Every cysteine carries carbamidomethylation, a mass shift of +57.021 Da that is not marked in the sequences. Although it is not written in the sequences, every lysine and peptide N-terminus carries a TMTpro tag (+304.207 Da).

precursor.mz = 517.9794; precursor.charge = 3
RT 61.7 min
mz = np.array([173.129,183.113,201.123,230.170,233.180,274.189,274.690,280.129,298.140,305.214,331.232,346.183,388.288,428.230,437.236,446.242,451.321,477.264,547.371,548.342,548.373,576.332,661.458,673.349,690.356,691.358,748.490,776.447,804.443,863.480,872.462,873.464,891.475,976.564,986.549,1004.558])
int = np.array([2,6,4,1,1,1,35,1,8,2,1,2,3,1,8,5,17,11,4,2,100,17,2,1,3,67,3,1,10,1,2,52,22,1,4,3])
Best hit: GDVDISLPK (99%)
Modifications: only the fixed ones; Explained intensity: 90%; Backbone bonds with an ion: 7 of 8; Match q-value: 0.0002; From protein: AHNAK nucleoprotein (Ahnak, E9Q616); Measured neutral mass: 1550.916 Da; Order taken from the database: G1-D2
Labelled peaks:
m/z 173.129: int. IS-CO
m/z 183.113: int. IS-H2O
m/z 201.123: int. IS
m/z 274.690: y2++
m/z 305.214: tag ion
m/z 331.232: y3++
m/z 451.321: y1
m/z 477.264: b2
m/z 548.342: a3
m/z 548.373: y2
m/z 576.332: b3
m/z 661.458: y3
m/z 673.349: b4-H2O
m/z 691.358: b4
m/z 748.490: y4
m/z 776.447: a5
m/z 804.443: b5
m/z 863.480: a6
m/z 873.464: b6-H2O
m/z 891.475: b6
m/z 976.564: a7
m/z 986.549: b7-H2O
m/z 1004.558: b7

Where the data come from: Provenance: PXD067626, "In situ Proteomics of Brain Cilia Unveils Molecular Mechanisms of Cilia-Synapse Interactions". Material from Mus musculus was analysed. Recorded for this sample: extract: streptavidin-enriched biotinylated proteins; fraction: fraction 5. Peptides were produced with trypsin as the protease. Ion dissociation was performed by HCD.